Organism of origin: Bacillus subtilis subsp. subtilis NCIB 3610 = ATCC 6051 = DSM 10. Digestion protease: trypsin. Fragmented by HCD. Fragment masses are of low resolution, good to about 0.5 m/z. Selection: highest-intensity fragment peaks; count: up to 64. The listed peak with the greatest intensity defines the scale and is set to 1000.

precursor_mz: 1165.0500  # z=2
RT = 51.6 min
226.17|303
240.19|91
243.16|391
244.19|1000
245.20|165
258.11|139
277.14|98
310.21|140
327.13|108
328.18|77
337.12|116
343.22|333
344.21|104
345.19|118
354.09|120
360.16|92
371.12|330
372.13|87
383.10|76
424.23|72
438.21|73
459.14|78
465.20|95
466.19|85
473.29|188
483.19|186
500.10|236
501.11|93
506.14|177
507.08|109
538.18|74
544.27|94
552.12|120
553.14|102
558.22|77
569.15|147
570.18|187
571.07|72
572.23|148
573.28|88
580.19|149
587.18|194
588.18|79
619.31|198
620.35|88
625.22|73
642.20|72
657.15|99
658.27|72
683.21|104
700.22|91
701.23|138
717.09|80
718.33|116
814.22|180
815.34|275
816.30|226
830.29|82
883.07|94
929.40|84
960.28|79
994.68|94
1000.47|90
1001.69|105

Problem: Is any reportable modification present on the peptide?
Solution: No modifications to list.

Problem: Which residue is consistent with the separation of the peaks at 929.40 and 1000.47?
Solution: Subtraction gives 71.07, which matches the residue mass of alanine (A) (71.04).

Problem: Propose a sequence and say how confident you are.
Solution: NQQESMFEGDYANPVLYVPK
Reliability: confident, 99%

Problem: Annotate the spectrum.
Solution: 226.17 (y2-H2O or b2-NH3) | 243.16 (b2) | 244.19 (y2) | 343.22 (y3 or a3) | 354.09 (b3-NH3) | 371.12 (b3) | 372.13 (b3 isotope) | 483.19 (b4-NH3) | 500.10 (b4) | 501.11 (b4 isotope) | 506.14 (y4) | 569.15 (b5-H2O) | 570.18 (b5-NH3) | 571.07 (b5-NH3 isotope) | 587.18 (b5) | 588.18 (b5 isotope) | 619.31 (y5) | 620.35 (y5 isotope) | 700.22 (b6-H2O) | 701.23 (b6-NH3) | 718.33 (y6 or b6) | 815.34 (y7) | 929.40 (y8) | 1000.47 (y9)

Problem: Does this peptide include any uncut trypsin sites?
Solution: There are none.

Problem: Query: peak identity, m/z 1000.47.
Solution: m/z 1000.47 is assigned as y9, that is, the last 9 residues (ANPVLYVPK), charge 1+.